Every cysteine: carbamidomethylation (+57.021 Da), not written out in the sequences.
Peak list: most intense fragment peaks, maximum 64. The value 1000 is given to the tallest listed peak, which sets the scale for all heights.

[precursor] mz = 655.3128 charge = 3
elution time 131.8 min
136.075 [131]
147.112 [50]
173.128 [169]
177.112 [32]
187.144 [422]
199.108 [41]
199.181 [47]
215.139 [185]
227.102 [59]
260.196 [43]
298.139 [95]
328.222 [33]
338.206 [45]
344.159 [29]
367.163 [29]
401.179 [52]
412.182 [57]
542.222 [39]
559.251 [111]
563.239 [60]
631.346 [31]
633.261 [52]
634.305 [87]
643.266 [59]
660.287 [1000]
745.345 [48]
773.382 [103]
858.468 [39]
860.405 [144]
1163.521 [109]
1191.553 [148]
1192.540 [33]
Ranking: {"TLPEANFPSFSLPNCNR": "good, 90%"}
Chemical formula: C86H130N24O27S
Calculated mass: 1962.9258 Da
Cleavages seen: 5 of 16
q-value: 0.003
Observed mass: 1962.917 Da
Cleavage: one end was not made by the enzyme
Stretches of unproven order: T1-L2, P3-F7, P8-F10, S11-L12, N14-R17
Interpreted peaks: 563.239: y4; 660.287: y5; 860.405: y7; 215.139: b2; 773.382: b7; 643.266: y5-NH3; 187.144: a2; 199.108: int PE-CO; 227.102: int PE; 298.139: int PEA; 412.182: int PEAN; 559.251: int PEANF

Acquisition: Digestion of the proteins employed trypsin. Spectrometer: Q Exactive Plus.